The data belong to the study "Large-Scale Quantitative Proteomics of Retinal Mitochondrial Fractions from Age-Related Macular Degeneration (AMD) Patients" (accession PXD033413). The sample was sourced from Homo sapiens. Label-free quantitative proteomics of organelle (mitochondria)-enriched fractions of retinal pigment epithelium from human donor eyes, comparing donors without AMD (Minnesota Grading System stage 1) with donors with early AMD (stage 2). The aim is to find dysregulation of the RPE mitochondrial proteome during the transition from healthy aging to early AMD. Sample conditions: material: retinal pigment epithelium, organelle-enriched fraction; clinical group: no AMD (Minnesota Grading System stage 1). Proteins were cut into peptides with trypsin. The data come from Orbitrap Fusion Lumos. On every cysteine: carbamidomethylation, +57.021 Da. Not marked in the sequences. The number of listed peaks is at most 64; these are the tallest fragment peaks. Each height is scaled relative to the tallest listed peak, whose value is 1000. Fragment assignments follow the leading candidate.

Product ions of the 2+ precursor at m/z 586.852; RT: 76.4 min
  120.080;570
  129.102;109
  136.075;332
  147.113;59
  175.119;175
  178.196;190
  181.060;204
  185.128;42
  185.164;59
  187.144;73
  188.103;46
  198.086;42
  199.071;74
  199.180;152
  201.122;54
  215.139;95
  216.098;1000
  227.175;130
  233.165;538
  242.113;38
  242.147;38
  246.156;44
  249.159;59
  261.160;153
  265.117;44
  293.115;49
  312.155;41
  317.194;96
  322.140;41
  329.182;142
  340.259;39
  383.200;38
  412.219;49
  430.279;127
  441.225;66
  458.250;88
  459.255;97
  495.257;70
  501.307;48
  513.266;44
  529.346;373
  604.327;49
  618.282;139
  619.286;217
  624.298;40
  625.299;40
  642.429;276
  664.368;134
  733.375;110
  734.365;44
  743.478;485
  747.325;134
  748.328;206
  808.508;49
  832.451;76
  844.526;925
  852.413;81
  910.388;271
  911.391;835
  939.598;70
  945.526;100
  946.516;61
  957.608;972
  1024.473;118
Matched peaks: [(175.119, "y1"), (185.128, "int. LA"), (187.144, "int. LT-28"), (188.103, "a2"), (198.086, "b2-18"), (199.071, "b2-17"), (215.139, "int. LT"), (216.098, "b2"), (246.156, "y2"), (312.155, "b3-17"), (317.194, "y3"), (329.182, "b3"), (412.219, "b4-18"), (430.279, "y4"), (513.266, "b5-18"), (529.346, "y5"), (642.429, "y6"), (743.478, "y7"), (844.526, "y8"), (939.598, "y9-18"), (957.608, "y9")]
Hits:
#1 SQLTTIVLAAR, 0.99
Formula: C51H93N15O16; Monoisotopic mass: 1171.6925 Da; Intensity explained: 47%; Backbone bonds with an ion: 9 of 10; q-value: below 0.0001; Taxon: Homo sapiens; Observed mass: 1171.689 Da
Likely interfering peptide: FLYECPWR, 2+, precursor 585.77. Ions: b2 261.160, y3 458.250, y4 618.282, y5 747.325, y6 910.388